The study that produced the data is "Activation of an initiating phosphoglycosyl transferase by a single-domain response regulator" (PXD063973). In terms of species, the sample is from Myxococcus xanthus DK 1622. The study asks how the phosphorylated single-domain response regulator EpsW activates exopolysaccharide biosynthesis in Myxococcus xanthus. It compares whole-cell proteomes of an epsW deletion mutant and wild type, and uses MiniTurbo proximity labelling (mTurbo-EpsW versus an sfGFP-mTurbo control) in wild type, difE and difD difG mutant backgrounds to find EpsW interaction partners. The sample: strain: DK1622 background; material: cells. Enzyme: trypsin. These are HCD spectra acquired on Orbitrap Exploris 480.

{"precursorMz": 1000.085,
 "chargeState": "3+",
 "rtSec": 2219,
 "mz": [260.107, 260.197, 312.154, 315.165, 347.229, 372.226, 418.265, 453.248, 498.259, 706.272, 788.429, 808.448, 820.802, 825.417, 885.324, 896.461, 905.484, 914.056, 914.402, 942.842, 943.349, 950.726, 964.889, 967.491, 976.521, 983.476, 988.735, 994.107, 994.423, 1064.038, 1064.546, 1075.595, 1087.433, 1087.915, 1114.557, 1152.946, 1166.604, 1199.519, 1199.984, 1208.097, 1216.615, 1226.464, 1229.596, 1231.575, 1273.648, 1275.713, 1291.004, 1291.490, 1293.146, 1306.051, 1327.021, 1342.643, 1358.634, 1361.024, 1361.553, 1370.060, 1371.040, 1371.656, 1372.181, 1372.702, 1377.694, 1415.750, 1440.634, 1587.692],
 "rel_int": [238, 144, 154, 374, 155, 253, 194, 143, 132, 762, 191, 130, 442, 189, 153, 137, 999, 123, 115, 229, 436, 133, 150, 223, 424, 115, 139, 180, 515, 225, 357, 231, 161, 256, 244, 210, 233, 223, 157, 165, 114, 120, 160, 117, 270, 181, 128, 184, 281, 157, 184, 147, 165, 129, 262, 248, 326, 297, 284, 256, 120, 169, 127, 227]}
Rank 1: MQQNVNQQVGMDGGDEDFAAMFEASLK and a potassium ion in place of a proton (+37.956 Da), position not fixed by the fragments
Match confidence: very likely
Peak identities: precursor-NH3(3+) 994.423 | y25-NH3(2+) 1361.553 | y25(2+) 1370.060 | y10 1114.557 | b2 260.107 | y15 1587.692 | y9 967.491 | y4 418.265 | y7 825.417 | y12 1358.634 | y11 1229.596 | y24(2+) 1306.051 | y3 347.229 | y18(2+) 964.889 | y2 260.197 | y8 896.461